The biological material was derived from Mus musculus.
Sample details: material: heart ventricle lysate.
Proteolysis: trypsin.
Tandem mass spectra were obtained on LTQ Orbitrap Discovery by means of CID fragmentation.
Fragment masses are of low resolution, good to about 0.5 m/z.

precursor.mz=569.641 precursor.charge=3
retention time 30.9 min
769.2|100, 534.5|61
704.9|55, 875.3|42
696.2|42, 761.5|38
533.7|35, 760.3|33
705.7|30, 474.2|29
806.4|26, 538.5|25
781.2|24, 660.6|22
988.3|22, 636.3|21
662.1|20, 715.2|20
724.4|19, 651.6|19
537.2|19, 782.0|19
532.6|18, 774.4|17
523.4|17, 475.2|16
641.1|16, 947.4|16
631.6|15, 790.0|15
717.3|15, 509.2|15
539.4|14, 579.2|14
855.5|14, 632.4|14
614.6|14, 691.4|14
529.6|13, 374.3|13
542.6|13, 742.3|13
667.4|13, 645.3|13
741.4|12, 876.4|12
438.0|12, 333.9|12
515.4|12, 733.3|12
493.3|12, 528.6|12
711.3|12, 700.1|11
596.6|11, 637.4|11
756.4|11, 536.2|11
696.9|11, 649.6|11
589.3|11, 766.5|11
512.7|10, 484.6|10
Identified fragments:
374.3 → y3
632.4 → y5
760.3 → y6
875.3 → y7
704.9 → y11²⁺
769.2 → y12²⁺
947.4 → b7
474.2 → b7²⁺
538.5 → b8²⁺
667.4 → b10²⁺
781.2 → b12²⁺
876.4 → y7 isotope
Best candidate: [Carbamidomethyl]-IKEKYIDQEELNK
Probability correct: 65%
Alternative assignments: other 35%